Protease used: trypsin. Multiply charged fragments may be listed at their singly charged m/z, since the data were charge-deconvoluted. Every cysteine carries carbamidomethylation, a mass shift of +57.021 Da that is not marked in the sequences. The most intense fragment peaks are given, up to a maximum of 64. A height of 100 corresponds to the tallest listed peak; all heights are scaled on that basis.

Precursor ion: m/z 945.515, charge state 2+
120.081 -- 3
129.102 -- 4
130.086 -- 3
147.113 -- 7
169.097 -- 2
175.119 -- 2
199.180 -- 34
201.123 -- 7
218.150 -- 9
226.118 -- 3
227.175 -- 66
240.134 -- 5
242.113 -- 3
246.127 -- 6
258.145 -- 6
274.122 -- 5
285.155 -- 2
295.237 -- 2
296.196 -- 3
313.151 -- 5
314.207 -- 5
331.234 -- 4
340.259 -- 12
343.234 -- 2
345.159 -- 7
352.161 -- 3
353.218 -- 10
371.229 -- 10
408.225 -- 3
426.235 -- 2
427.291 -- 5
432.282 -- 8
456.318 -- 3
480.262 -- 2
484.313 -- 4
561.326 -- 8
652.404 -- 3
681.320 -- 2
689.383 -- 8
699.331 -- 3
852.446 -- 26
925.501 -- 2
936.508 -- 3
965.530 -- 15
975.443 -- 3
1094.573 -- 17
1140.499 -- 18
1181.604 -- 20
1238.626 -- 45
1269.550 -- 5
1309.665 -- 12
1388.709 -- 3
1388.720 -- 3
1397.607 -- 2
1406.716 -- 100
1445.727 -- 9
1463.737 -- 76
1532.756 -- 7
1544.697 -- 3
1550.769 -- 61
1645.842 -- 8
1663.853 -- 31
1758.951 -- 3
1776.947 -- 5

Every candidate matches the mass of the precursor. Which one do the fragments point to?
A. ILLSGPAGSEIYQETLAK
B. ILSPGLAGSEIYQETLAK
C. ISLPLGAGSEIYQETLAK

A

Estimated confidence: near certain, 99%
Marked peaks: 1406.716 = y13 | 1463.737 = y14 | 227.175 = b2 | 1550.769 = y15 | 1238.626 = y11 | 199.180 = a2 | 1663.853 = y16 | 852.446 = y7 | 1181.604 = y10 | 1094.573 = y9 | 965.530 = y8 | 340.259 = b3 | 1309.665 = y12 | 371.229 = int(LLSG) | 218.150 = y2 | 1445.727 = y14-H2O | 1645.842 = y16-H2O | 689.383 = y6 | 561.326 = y5 | 432.282 = y4 | 1532.756 = y15-H2O | 147.113 = y1 | 201.123 = y2-NH3 | 258.145 = int(LSG) | 313.151 = int(SGPA) | 240.134 = int(LSG-H2O) | 427.291 = b4 | 314.207 = y3-NH3 | 1776.947 = y17 | 484.313 = b5 | 331.234 = y3 | 129.102 = y1-H2O | 242.113 = int(SGP) | 1388.709 = y13-H2O | 456.318 = a5 | 226.118 = int(GPA) | 936.508 = precursor-H2O^2+ | 652.404 = b7 | 130.086 = y1-NH3 | 925.501 = b10 | 169.097 = int(PA)